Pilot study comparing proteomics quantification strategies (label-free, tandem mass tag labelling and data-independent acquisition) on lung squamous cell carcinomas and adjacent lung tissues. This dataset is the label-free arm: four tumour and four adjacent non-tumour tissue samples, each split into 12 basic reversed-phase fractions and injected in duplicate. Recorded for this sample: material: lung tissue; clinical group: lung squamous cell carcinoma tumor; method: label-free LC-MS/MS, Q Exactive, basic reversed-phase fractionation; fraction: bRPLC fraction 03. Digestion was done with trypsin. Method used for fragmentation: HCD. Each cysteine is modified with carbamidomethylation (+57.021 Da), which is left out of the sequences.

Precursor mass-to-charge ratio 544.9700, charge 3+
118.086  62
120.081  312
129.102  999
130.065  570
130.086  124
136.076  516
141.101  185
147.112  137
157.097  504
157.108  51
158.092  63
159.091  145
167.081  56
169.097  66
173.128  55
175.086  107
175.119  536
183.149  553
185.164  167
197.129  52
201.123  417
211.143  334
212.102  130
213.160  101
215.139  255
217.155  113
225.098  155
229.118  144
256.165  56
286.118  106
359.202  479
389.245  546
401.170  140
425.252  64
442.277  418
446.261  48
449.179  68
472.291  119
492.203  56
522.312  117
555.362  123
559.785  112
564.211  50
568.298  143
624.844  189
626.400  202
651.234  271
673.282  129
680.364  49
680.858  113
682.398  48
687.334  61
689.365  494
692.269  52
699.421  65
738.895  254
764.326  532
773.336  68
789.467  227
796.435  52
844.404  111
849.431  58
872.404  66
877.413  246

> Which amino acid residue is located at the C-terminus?
Arginine (R)

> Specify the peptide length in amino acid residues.
Number of residues: 13.

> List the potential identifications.
[Carbamyl]-LVELNEDVRPHIR [90%]

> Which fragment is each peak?
a1: 129.102
b1: 157.097
y1-H2O: 157.108
y1-NH3: 158.092
y1: 175.119
b2: 256.165
y6++: 389.245
y4: 522.312
y9-NH3++: 559.785
y9++: 568.298
y10++: 624.844
y11-H2O++: 680.364
y11++: 689.365
y12++: 738.895

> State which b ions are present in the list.
b1 and b2.

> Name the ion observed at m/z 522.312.
m/z 522.312: y4, the last 4 residues (PHIR), charge 1+.

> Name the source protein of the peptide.
CTD small phosphatase-like protein 2 (CTDSPL2, Q05D32), residues 442 to 454.

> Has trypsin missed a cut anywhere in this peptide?
Zero missed sites.